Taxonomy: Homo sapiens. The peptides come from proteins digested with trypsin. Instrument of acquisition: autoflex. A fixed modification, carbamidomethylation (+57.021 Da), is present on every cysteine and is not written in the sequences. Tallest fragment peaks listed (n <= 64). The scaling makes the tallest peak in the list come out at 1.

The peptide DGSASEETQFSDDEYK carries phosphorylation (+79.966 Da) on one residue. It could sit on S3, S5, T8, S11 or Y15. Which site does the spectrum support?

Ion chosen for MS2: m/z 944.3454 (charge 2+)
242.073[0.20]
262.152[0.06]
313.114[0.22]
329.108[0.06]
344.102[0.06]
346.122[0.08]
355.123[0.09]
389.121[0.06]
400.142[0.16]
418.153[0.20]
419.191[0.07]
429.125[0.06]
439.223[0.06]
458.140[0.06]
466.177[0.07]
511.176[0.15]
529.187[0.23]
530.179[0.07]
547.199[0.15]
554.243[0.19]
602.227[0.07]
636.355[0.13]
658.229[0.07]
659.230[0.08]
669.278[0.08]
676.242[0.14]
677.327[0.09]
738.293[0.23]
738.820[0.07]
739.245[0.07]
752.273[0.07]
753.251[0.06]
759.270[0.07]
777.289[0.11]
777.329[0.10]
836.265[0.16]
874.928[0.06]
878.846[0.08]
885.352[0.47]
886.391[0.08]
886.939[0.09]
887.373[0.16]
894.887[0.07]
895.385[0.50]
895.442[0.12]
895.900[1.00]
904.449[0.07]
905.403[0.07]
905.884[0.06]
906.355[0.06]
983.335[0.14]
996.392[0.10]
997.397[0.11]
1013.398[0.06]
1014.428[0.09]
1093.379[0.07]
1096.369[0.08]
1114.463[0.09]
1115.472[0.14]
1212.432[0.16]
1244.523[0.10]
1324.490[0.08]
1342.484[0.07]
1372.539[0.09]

Putting the modification on S11 matches b8 at 777.289, y6 at 836.265 and y7 at 983.335; putting it on T8 does not. Checked against y3 at 439.223, y4 at 554.243 and y5 at 669.278: S11 fits, no fit for Y15. b5 at 418.153, y6 at 836.265 and y9 at 1212.432 can be matched with the modification on S11, but not with it on S5. The peptide is DGSASEETQFS[Phospho]DDEYK, with the modification on S11.

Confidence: 0.99
Assignments:
439.223 y3
554.243 y4
669.278 y5
836.265 y6
983.335 y7
1212.432 y9
418.153 b5
547.199 b6
676.242 b7
777.289 b8
738.293 y6-H3PO4
885.352 y7-H3PO4
1093.379 y8-H2O
1114.463 y9-H3PO4
1372.539 y11-H3PO4
242.073 b3-H2O
313.114 b4-H2O
400.142 b5-H2O
529.187 b6-H2O
658.229 b7-H2O
759.270 b8-H2O
346.122 internal SEE